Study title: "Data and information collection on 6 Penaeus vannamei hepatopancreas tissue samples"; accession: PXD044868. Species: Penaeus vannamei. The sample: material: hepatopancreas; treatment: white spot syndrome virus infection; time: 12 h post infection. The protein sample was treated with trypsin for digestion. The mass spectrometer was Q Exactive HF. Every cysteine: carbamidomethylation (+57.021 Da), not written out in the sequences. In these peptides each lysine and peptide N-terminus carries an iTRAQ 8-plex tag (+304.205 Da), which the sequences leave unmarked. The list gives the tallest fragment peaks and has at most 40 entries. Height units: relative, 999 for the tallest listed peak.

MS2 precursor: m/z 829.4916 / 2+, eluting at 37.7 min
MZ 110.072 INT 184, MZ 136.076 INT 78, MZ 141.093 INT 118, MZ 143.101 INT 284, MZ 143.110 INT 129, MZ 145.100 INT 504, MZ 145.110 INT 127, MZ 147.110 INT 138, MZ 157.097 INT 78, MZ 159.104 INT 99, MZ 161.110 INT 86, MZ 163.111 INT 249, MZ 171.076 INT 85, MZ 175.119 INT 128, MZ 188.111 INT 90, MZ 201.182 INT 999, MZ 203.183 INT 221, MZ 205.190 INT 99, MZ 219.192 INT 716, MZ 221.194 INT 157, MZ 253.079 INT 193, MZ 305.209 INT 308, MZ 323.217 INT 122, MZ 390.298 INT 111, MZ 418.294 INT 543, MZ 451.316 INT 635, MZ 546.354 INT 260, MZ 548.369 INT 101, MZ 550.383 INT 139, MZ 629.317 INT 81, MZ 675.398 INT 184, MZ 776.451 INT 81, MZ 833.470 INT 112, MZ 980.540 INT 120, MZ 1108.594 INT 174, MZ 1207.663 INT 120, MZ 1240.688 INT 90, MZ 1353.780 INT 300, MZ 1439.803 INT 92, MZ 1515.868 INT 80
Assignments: y1+ at 451.316; b1+ at 418.294; b2+ at 546.354; b3+ at 675.398; b7+ at 1108.594; y2+ at 550.383; b8+ at 1207.663; b6+ at 980.540; b5+ at 833.470; a1+ at 390.298; y8+ at 1240.688; b4+ at 776.451
Ranked matches:
  LQETGFQVK, probability 99%
Modified residues: only the fixed ones
Mass error: +1.6 ppm
Share of listed intensity explained: 31%
Backbone bonds with an ion: 8 of 8
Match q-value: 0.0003
Precursor neutral mass: 1656.969 Da
Residues the ladder does not order: none